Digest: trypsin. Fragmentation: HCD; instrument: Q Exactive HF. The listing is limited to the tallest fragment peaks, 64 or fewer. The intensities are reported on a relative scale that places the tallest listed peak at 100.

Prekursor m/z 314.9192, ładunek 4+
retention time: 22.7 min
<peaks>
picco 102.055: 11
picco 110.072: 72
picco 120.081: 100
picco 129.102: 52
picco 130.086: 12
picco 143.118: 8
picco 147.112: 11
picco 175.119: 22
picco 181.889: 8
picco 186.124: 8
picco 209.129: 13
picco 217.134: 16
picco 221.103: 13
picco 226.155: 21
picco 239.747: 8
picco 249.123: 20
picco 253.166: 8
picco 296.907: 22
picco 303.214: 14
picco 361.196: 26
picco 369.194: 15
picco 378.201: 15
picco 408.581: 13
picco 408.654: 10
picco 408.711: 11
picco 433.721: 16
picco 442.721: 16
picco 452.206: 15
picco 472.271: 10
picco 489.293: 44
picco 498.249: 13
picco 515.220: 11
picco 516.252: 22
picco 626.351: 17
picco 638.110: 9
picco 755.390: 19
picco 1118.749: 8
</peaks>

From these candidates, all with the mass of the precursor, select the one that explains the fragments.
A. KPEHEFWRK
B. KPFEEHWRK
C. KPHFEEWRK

Choose B, KPFEEHWRK. Matched fragment ions of the b and y series: 5 for A, 9 for B and 5 for C.

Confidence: very high
Fragment ions:
102.055  Imm-E
110.072  Imm-H
120.081  Imm-F
129.102  y1-H2O
130.086  y1-NH3
147.112  y1
209.129  b2-NH3
226.155  b2
303.214  y2
369.194  y5-H2O++
378.201  y5++
433.721  y6-H2O++
442.721  y6++
472.271  y3-NH3
489.293  y3
516.252  y7++
626.351  y4
755.390  y5